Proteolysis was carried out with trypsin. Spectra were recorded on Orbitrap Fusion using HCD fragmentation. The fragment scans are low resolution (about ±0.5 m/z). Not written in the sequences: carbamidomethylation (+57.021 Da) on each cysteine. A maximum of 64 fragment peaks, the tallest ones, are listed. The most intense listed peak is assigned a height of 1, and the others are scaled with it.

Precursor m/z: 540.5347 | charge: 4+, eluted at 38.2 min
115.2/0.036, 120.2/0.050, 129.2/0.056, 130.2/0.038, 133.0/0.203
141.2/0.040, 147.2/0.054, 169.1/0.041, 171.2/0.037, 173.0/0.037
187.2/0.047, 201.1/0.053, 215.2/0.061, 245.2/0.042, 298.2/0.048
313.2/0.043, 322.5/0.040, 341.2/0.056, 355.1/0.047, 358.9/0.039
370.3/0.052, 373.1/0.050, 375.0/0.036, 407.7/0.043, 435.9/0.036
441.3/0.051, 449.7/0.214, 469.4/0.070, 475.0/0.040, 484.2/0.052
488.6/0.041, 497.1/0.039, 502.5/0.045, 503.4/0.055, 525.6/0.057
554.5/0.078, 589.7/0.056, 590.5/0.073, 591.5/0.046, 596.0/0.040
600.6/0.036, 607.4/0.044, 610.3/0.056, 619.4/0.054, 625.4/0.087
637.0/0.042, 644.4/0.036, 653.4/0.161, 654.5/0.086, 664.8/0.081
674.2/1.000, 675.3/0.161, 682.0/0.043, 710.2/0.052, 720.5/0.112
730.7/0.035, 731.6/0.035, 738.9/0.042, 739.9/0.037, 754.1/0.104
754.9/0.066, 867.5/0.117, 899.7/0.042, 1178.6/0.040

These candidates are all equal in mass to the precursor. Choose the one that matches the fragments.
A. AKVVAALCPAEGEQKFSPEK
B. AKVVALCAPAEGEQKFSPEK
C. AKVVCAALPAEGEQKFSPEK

A - AKVVAALCPAEGEQKFSPEK. Matches among the b and y ions: 17 for A, 15 for B and 15 for C.

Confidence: 98%
Peaks accounted for: [(147.2, "y_1"), (373.1, "y_3"), (607.4, "y_5"), (1178.6, "y_10"), (625.4, "y_11^2"), (674.2, "y_12^2"), (449.7, "y_12^3"), (754.1, "y_13^2"), (469.4, "b_5"), (653.4, "b_7"), (129.2, "y_1-H2O"), (664.8, "y_12-H2O^2"), (120.2, "imm. F"), (654.5, "b_7 13C")]